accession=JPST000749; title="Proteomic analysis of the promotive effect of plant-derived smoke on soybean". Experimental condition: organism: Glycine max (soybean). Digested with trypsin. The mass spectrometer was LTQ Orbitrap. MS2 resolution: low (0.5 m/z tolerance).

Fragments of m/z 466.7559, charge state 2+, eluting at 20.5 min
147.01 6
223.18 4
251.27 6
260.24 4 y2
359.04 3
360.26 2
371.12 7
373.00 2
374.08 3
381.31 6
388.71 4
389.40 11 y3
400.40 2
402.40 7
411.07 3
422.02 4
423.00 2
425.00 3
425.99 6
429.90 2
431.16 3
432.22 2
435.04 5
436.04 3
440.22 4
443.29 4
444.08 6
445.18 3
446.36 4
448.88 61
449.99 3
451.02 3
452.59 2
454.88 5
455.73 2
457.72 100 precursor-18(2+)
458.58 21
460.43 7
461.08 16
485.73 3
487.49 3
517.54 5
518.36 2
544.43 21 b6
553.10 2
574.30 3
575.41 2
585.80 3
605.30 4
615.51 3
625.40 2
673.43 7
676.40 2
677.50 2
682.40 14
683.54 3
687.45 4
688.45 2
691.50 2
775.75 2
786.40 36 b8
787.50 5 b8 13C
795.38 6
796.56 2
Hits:
  IAGNTSELK, 40%
  EDSGKGVIK, 20%
  something unlisted, 40%